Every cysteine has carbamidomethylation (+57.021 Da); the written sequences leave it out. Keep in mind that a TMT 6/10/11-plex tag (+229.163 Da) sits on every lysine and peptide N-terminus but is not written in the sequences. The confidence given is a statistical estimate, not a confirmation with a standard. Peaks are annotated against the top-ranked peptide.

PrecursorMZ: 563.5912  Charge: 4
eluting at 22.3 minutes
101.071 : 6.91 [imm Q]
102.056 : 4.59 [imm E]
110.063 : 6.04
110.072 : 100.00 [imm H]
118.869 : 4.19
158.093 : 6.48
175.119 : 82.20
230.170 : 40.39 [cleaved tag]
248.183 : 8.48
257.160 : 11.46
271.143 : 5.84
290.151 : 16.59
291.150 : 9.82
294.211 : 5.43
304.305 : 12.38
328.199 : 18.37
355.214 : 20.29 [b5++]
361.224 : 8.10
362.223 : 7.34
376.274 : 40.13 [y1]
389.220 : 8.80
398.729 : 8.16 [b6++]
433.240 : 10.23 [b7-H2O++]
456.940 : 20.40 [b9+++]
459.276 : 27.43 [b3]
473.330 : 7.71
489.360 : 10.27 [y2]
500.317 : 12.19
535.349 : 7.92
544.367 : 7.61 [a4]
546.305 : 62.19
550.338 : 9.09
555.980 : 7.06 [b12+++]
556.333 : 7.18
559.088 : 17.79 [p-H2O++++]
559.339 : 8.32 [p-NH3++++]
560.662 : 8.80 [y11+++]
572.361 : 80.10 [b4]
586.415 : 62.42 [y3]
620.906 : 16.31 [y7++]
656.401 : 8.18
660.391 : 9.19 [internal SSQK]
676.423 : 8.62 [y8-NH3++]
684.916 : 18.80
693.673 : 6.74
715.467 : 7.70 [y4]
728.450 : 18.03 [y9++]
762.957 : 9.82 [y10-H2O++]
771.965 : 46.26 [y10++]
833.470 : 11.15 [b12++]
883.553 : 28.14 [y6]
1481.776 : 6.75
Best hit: GTALHSSQKPAEPIK, high
Chemical formula: C92[13C]12H174N23[15N]3O28 | Theoretical neutral mass: 2250.3305 Da | Error: +2.3 ppm | Protein match: non-specific serine/threonine protein kinase (Stk25, A0A8I5ZQ80) | Residues: 348-362 | Protein's organism: Rattus norvegicus | Neutral mass: 2250.336 Da | Residues whose order the peaks leave open: G1-A3, S7-Q8, P10-A11

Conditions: The sample under study is from Rattus norvegicus. enzyme=trypsin. Fragmentation by HCD; spectra measured on Q Exactive HF.